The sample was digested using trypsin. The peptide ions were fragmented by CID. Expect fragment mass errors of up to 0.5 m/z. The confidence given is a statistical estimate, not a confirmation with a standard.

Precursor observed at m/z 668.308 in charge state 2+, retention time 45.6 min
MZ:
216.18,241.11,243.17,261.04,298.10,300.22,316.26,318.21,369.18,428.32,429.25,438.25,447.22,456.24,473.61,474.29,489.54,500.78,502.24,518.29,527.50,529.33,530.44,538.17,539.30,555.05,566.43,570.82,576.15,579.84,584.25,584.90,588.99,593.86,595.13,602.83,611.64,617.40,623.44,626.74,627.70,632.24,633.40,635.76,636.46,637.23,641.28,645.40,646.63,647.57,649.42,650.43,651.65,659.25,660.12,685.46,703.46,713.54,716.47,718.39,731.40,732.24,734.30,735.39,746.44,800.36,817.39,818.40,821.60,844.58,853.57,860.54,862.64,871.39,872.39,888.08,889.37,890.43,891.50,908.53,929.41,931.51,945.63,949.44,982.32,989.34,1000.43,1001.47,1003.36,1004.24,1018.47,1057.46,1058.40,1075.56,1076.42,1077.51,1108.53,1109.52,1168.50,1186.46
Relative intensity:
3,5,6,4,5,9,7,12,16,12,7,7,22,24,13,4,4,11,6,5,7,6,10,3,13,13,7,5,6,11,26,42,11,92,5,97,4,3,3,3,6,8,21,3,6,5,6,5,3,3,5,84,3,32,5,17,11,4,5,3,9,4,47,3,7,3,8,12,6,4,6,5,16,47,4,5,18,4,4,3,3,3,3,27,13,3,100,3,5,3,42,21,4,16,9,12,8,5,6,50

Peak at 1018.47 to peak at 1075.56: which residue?
Delta = 57.09; match: glycine (G) (residue mass 57.02).

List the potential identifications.
1. EEQSKTWEGEL, probability 99%

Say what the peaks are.
b2-H2O (241.11) | y2-H2O (243.17) | y3-H2O (300.22) | y3 (318.21) | b3-H2O (369.18) | y4 (447.22) | b4-H2O (456.24) | b4 (474.29) | y9-H2O^2 (530.44) | y9^2 (539.30) | b5-H2O (584.25) | b10^2 (602.83) | y5 (633.40) | prec-H2O^2 (659.25) | b6 (703.46) | y6 (734.30) | y6 M+1 (735.39) | b7-H2O (871.39) | b7 (889.37) | b7 M+1 (890.43) | y8-H2O (931.51) | y8 (949.44) | b8-H2O (1000.43) | b8 (1018.47) | b9-H2O (1057.46) | b9 (1075.56) | b9 M+1 (1076.42) | y9 (1077.51) | b10-H2O (1186.46)

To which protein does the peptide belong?
Cytochrome c oxidase subunit 5B, mitochondrial (CGI_10019936, K1PZT2), residues 161 to 171; number of other genes with the same peptide: 1.